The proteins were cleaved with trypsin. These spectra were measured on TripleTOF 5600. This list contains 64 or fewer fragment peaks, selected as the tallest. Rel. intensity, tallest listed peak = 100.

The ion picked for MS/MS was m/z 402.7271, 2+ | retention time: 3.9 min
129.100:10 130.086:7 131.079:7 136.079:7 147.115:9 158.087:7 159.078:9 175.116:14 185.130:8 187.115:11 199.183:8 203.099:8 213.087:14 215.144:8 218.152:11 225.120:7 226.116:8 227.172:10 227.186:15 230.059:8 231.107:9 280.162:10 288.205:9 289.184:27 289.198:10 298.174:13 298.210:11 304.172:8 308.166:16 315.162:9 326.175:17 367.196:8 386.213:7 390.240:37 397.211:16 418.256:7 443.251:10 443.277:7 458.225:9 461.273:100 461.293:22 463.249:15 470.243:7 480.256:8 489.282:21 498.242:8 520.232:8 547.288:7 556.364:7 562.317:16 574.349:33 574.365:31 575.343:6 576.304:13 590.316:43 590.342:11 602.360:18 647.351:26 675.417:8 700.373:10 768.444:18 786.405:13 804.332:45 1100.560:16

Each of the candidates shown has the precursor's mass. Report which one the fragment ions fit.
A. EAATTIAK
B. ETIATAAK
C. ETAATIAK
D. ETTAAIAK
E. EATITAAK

ETIATAAK, listed as B. Match counts for b and y ions: 3 for A, 7 for B, 4 for C, 4 for D and 5 for E.

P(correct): 99%
What each peak is:
147.115	y1
218.152	y2
289.184	y3
390.240	y4
461.273	y5
574.349	y6
675.417	y7
130.086	y1-17
213.087	b2-18
326.175	b3-18
397.211	b4-18
203.099	a2